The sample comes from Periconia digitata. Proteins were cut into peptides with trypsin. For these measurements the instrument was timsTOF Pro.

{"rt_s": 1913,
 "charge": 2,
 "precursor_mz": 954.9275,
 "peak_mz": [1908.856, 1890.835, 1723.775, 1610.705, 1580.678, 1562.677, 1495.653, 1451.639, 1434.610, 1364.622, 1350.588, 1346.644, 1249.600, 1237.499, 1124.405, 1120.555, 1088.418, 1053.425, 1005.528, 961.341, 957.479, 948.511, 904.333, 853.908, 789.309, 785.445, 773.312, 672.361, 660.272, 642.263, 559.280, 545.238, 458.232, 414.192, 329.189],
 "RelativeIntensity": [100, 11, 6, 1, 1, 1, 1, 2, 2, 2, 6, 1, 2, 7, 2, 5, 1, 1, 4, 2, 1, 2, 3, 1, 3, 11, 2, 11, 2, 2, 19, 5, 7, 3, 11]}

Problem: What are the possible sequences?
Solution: GQLDMDEDGYLITEPGR
Match confidence: 0.99

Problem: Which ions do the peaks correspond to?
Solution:
y3: 329.19
y4: 458.23
y5: 559.28
y6: 672.36
y7: 785.45
y8: 948.51
y9: 1005.53
y10: 1120.56
y11: 1249.60
y12: 1364.62
y13: 1495.65
y14: 1610.71
y15: 1723.78
b4: 414.19
b5: 545.24
b6: 660.27
b7: 789.31
b8: 904.33
b9: 961.34
b10: 1124.41
b11: 1237.50
b12: 1350.59
b13: 1451.64
b14: 1580.68
y12-H2O: 1346.64
b6-H2O: 642.26
b13-NH3: 1434.61
b14-H2O: 1562.68
precursor: 1908.86

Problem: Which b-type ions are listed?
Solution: b4, b5, b6, b7, b8, b9, b10, b11, b12, b13 and b14.

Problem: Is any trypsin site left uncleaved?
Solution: None were missed.

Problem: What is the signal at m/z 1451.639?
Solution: Ion b13 is the peak at m/z 1451.639: the first 13 residues (GQLDMDEDGYLIT), charge 1+.

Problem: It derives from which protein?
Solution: Thioredoxin reductase (PDIGIT_LOCUS5199, A0A9W4XKS2), residues 265 to 281.